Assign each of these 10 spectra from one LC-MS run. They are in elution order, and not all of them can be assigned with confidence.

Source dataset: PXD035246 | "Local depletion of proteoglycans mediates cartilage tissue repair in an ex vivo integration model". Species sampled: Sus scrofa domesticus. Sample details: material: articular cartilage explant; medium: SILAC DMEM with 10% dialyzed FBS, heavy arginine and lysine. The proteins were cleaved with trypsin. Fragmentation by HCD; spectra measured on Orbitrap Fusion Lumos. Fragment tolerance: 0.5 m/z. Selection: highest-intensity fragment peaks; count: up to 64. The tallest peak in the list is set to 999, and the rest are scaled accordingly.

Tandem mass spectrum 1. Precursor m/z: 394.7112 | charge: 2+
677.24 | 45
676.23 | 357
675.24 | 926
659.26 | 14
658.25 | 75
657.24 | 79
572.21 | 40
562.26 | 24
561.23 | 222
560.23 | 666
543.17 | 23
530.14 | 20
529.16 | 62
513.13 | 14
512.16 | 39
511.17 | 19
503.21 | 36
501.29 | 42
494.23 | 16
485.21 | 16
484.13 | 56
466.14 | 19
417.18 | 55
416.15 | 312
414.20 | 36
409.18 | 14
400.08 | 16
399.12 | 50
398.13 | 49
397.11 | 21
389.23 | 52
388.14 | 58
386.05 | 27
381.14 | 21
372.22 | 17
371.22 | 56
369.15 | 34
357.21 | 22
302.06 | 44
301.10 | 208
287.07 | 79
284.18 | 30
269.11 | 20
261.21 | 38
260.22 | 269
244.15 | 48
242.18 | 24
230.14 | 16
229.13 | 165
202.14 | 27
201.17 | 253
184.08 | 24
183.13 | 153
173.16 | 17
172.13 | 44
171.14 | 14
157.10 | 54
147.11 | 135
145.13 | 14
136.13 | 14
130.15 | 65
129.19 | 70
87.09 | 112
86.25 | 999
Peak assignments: y1 +K = 147.11, y2 +I = 260.22, y3 +E = 389.23, y4 +N = 503.21, y5 +G = 560.23, y6 +D = 675.24, b2 +LD = 229.13, b5 +GNE = 529.16, y1-H2O = 129.19, y2-H2O = 242.18, y3-H2O = 371.22, y6-H2O = 657.24, b5-NH3 = 512.16, a2 = 201.17, b5-NH3 M+1 = 513.13, b5 M+1 = 530.14, y5 M+1 = 561.23, y6 M+1 = 676.23
First choice: LDGNEIK
Probability: 95%
Elemental formula: C33H57N9O13
Share of listed intensity explained: 52%
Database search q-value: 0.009

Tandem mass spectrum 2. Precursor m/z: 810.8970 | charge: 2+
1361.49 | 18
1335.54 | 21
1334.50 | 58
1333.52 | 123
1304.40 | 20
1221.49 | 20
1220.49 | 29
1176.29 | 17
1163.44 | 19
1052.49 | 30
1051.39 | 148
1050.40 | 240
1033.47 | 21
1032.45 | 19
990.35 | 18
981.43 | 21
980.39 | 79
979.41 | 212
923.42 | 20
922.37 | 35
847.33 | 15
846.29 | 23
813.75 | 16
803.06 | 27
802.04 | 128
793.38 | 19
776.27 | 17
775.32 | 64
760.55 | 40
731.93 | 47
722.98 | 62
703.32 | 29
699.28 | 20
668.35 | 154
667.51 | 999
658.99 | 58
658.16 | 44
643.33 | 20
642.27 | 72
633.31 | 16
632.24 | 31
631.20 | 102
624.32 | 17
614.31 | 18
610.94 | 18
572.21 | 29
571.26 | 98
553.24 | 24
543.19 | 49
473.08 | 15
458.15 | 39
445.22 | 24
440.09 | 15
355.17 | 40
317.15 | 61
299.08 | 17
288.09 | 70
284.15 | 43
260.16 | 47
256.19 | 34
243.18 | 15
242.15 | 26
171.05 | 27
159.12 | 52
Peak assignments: y2 +LR = 288.09, y8 = 979.41, y9 +A = 1050.40, b5 = 571.26, b6 +A = 642.27, b11 = 1220.49, b12 +I = 1333.52, y9-H2O = 1032.45, y9-NH3 = 1033.47, y11-H2O++ = 667.51, b5-H2O = 553.24, a3 = 242.15, a5 = 543.19, p-H2O++ = 802.04, W immonium = 159.12, b5 M+1 = 572.21, b6 M+1 = 643.33, y8 M+1 = 980.39, y9 M+1 = 1051.39, b11 M+1 = 1221.49
First choice: VGLDWAC[+57.0215]SMAEILR
Probability: 65%

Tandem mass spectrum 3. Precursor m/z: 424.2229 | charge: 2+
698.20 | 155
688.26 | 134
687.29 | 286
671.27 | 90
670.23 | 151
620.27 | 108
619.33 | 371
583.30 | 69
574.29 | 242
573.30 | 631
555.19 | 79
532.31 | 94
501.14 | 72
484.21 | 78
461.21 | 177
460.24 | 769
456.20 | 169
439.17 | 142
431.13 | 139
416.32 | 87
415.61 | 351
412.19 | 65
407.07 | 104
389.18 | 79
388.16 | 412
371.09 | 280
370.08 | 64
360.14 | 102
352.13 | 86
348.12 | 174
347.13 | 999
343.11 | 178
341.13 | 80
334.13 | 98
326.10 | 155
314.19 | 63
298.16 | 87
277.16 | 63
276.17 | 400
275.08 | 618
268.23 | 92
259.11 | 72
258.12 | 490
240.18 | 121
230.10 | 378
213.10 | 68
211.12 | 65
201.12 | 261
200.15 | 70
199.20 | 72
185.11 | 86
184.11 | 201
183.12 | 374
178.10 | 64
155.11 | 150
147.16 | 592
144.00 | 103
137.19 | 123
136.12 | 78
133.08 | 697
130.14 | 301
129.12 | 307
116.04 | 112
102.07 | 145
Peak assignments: y1 +K = 147.16, y2 +E = 276.17, y3 +A = 347.13, y4 +L = 460.24, y5 +L = 573.30, y6 +N = 687.29, b2 +C[+57.0215]N = 275.08, b3 +L = 388.16, b4 +L = 501.14, y1-H2O = 129.12, b3-H2O = 370.08, b3-NH3 = 371.09, b4-NH3 = 484.21, a1 = 133.08, a3 = 360.14, b2-NH3 or y2-H2O = 258.12, b3 M+1 = 389.18, y4 M+1 = 461.21, y5 M+1 = 574.29, y6 M+1 = 688.26
First choice: C[+57.0215]NLLAEK
Probability: 95%
Elemental formula: C35H62N10O12S
Share of listed intensity explained: 55%
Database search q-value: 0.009

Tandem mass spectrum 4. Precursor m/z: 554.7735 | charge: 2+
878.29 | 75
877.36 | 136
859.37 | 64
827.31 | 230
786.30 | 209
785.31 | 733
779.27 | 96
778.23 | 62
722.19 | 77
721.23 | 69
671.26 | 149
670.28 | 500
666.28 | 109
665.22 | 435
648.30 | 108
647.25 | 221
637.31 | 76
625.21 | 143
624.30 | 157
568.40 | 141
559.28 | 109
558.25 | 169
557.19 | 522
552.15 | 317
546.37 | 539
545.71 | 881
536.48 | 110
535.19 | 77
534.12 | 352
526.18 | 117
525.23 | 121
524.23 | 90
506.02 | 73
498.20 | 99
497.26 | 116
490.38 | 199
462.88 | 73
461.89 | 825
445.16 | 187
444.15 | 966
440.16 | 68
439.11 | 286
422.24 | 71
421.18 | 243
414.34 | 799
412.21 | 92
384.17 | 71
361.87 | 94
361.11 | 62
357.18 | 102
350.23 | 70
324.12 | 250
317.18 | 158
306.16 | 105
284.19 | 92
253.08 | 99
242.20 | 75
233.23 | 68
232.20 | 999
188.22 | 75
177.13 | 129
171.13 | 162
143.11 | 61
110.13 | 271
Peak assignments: y2 +GR = 232.20, y4 +PD = 444.15, y5 +L = 557.19, y6 +L = 670.28, y7 +D = 785.31, y8++ +H = 461.89, y9++ +G = 490.38, b3 +EGH = 324.12, b4 +D = 439.11, b5 +L = 552.15, b6 +L = 665.22, b8 +PD = 877.36, y7-H2O++ = 384.17, b5-H2O = 534.12, b6-H2O = 647.25, b8-H2O = 859.37, a6 = 637.31, p-H2O++ = 545.71, H immonium = 110.13, b4 M+1 = 440.16, y4 M+1 = 445.16, b5-H2O M+1 = 535.19, y5 M+1 = 558.25, b6-H2O M+1 = 648.30, b6 M+1 = 666.28, y6 M+1 = 671.26, y7 M+1 = 786.30, b8 M+1 = 878.29
First choice: EGHDLLPDGR
Probability: 99%
Elemental formula: C46H73N15O17
Share of listed intensity explained: 65%
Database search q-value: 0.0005

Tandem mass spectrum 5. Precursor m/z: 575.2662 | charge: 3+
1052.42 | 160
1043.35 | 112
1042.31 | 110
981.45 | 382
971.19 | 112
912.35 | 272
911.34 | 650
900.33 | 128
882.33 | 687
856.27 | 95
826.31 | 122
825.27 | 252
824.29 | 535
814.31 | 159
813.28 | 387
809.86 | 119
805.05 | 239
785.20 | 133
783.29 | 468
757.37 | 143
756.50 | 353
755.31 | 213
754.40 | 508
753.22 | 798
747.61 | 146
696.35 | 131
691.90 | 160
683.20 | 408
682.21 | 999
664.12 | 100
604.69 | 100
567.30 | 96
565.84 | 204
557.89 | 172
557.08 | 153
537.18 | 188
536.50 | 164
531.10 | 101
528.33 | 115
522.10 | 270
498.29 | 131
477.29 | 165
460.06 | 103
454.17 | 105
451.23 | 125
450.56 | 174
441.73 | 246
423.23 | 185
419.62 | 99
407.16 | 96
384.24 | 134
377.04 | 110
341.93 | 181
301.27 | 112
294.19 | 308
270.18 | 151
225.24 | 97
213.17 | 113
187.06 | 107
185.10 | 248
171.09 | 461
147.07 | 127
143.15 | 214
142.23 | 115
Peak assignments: y1 +K = 147.07, y2 +F = 294.19, y3 +E = 423.23, y6 +AC[+57.0215]V = 753.22, y6++ = 377.04, y7 +A = 824.29, y8 +S = 911.34, y12++ = 691.90, y13++ +E = 756.50, y14++ +P = 805.05, b7 = 813.28, b7++ = 407.16, b8 +S = 900.33, b8++ = 450.56, b8-H2O = 882.33, b8-H2O++ = 441.73, b9-H2O++ = 477.29, b6-H2O or y5-H2O = 664.12, y5 or b6 = 682.21, y9 or b10 = 1042.31, y6 M+1 = 754.40, b7 M+1 = 814.31, y7 M+1 = 825.27, y8 M+1 = 912.35
First choice: DPERPSMSAAC[+57.0215]VEFK
Probability: 99%
Elemental formula: C72H114N20O25S2
Share of listed intensity explained: 53%
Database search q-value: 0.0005

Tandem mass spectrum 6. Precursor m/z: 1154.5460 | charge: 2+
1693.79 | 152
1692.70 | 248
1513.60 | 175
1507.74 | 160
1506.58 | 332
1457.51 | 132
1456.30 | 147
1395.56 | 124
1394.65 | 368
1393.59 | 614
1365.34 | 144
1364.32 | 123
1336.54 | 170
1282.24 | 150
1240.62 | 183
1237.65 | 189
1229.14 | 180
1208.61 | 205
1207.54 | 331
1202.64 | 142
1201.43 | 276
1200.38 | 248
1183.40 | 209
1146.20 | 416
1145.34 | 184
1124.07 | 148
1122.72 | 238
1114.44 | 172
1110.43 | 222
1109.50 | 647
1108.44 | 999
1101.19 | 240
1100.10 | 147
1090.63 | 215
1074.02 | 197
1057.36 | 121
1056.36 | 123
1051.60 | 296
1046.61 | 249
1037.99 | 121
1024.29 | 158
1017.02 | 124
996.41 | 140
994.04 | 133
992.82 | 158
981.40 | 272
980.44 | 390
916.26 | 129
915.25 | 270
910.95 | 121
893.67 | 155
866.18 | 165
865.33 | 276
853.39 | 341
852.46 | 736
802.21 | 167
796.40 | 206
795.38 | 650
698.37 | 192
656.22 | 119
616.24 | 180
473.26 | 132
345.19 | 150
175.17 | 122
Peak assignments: y3 +GLR = 345.19, y4 +Q = 473.26, y7 +PGA = 698.37, y8 +P = 795.38, y9 +G = 852.46, y10 +Q = 980.44, y11 +A = 1051.60, y12 +G = 1108.44, y13 +V = 1207.54, y14 +E = 1336.54, y15 +G = 1393.59, y16 +L = 1506.58, y18 +GE = 1692.70, y19++ +Q = 910.95, b6 = 616.24, b8 +GE = 802.21, b9 +L = 915.25, b11 +GE = 1101.19, b12 +V = 1200.38, b16 = 1513.60, b7-NH3 = 656.22, b12-NH3 = 1183.40, p-H2O++ = 1145.34, y8 M+1 = 796.40, y9 M+1 = 853.39, b9 M+1 = 916.26, y10 M+1 = 981.40, y12 M+1 = 1109.50, y13 M+1 = 1208.61, y15 M+1 = 1394.65, y16 M+1 = 1507.74, y18 M+1 = 1693.79
First choice: GEEGDQGELGEVGAQGPPGAQGLR
Probability: 99%
Elemental formula: C94H150N30O38
Share of listed intensity explained: 63%
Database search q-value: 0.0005

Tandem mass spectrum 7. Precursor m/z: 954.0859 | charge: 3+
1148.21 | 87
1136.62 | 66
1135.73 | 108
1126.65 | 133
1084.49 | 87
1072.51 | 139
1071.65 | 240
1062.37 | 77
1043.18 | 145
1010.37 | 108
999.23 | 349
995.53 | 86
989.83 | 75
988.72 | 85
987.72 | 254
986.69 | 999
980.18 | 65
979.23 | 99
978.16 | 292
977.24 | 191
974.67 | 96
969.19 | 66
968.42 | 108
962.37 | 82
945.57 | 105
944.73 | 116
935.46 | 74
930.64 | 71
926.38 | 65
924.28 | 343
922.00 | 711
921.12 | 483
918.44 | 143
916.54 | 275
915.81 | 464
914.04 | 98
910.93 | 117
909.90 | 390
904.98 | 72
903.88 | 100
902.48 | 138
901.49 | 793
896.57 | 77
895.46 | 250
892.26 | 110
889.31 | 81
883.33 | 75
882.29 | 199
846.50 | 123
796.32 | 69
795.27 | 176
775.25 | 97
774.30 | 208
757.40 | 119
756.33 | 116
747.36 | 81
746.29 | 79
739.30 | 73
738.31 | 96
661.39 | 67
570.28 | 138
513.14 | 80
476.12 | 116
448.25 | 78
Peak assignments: none made
First choice: no reliable match

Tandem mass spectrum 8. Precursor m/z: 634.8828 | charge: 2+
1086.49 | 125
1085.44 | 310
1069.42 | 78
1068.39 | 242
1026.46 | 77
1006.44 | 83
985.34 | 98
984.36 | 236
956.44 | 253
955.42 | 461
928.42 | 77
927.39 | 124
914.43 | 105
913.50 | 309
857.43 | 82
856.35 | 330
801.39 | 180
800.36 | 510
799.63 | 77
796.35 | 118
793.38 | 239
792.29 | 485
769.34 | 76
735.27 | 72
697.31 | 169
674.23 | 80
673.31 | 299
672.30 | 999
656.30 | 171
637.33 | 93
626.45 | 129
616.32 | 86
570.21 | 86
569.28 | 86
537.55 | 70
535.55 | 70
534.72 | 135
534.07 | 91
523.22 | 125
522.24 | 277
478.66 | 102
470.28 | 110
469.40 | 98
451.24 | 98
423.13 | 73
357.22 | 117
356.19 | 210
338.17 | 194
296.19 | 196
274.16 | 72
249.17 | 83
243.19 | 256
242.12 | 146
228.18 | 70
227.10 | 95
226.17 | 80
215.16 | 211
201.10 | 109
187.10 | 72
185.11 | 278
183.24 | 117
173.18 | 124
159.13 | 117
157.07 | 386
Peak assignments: y6 = 672.30, y7 +Q = 800.36, y8 +L = 913.50, y9 +L = 1026.46, b2 +EL = 243.19, b3 +L = 356.19, y1-H2O = 157.07, b3-H2O = 338.17, b4-H2O = 451.24, a2 = 215.16, a5 = 569.28, y6 M+1 = 673.31, y7 M+1 = 801.39, y8 M+1 = 914.43
First choice: ELLLQPVTISR
Probability: 85%
Elemental formula: C57H101N15O17
Share of listed intensity explained: 35%
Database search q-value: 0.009

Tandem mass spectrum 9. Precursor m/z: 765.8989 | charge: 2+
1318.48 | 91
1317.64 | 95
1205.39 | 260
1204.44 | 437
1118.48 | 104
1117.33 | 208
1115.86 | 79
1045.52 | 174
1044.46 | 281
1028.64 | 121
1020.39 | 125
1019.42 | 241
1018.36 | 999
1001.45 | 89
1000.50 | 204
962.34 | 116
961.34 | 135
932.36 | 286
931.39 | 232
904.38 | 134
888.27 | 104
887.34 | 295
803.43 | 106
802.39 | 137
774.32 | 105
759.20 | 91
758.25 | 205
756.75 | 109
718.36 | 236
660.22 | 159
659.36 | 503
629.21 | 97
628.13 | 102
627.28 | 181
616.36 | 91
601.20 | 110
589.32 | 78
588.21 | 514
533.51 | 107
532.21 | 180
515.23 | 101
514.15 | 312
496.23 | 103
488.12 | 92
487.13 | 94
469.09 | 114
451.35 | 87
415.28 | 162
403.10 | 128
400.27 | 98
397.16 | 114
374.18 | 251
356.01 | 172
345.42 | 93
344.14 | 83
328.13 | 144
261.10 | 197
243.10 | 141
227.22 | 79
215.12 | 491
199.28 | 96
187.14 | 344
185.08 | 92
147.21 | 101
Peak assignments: y1 +K = 147.21, y2 +N = 261.10, y5 +EII = 616.36, y7 +SV = 802.39, y8 +E = 931.39, b4 = 487.13, y2-H2O = 243.10, b2-H2O = 227.22, b3-H2O = 356.01, b4-H2O = 469.09, y3 or b3 = 374.18, b9 or y9 = 1044.46, p-H2O++ = 756.75
First choice: EDEILESVEIINK
Probability: 90%
Elemental formula: C66H111N15O26
Share of listed intensity explained: 17%
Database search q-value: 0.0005

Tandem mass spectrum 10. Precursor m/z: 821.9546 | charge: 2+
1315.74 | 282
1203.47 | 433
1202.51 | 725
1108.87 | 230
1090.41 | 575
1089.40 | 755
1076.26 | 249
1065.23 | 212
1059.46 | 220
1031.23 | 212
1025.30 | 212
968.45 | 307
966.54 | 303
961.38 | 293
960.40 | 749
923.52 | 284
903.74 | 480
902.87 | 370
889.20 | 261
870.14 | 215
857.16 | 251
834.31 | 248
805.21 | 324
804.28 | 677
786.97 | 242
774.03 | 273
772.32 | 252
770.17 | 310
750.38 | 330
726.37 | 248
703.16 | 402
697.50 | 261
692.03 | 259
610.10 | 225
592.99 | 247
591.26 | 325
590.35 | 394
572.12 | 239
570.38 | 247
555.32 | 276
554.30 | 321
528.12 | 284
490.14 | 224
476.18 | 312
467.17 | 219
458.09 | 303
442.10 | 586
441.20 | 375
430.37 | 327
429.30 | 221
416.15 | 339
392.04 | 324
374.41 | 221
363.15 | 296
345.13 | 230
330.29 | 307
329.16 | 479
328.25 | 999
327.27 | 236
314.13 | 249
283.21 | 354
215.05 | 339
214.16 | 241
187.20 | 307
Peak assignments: y5 = 590.35, y6 +L = 703.16, y7 +T = 804.28, y9 +GV = 960.40, y10 +E = 1089.40, y11 +L = 1202.51, y12 +L = 1315.74, b2 +DV = 215.05, b3 +L = 328.25, b4 +L = 441.20, b5 +L = 554.30, y5-H2O = 572.12, y11-H2O++ = 592.99, a2 = 187.20, y7 M+1 = 805.21, y9 M+1 = 961.38, y10 M+1 = 1090.41, y11 M+1 = 1203.47
First choice: DVLLLEGVTLTQDAR
Probability: 99%
Elemental formula: C71H123N19O25
Share of listed intensity explained: 39%
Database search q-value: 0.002